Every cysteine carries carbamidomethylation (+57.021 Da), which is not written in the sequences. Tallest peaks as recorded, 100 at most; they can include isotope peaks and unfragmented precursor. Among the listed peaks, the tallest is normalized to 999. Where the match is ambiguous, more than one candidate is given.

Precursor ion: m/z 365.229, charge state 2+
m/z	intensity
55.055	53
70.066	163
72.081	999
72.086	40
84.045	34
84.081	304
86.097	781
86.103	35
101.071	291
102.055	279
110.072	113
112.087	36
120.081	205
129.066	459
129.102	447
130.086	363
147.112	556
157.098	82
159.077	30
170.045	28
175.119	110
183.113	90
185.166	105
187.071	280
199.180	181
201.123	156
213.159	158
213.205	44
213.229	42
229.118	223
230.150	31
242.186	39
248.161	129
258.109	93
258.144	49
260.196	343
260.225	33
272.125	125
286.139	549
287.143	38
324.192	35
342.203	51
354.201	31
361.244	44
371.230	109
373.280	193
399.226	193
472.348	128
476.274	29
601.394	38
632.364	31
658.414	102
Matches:
  AGEVLIK 99%
Molecular formula: C33H60N8O10 | Residues the ladder does not order: none
Fragment ions:
- imm(V), 72.081
- imm(L/I), 86.097
- y1, 147.112
- internal GEV, 286.139
- b2, 129.066
- y1-H2O, 129.102
- y1-NH3, 130.086
- y2, 260.196
- imm(K-NH3), 84.081
- a2, 101.071
- internal GE, 187.071
- imm(E), 102.055
- internal EV, 229.118
- y3, 373.280
- internal GEVL, 399.226
- internal VL, 213.159
- internal EV-CO, 201.123
- y4, 472.348
- internal VL-CO, 185.166
- y6, 658.414
- b3, 258.109
- internal EVL, 342.203
- y2-H2O, 242.186
- internal GEV isotope, 287.143
- y5, 601.394
- internal EVL-H2O, 324.192
- imm(E-H2O), 84.045
- internal GE-CO, 159.077

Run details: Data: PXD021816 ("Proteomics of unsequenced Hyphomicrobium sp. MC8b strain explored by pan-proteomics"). Material from Hyphomicrobium sp. MC8b was analysed. Cell pellets lysed in LDS buffer with bead beating; short SDS-PAGE, single gel band in-gel trypsin digestion; nanoLC C18 90-min gradient on Q Exactive HF, Top20 data-dependent HCD, label-free quantification. Conditions of this sample: strain: MC8b; material: cells; medium: mineral minimal medium; time: exponential phase; genome: PRJEB40967. Protein cleavage by trypsin. Instrument: Q Exactive HF.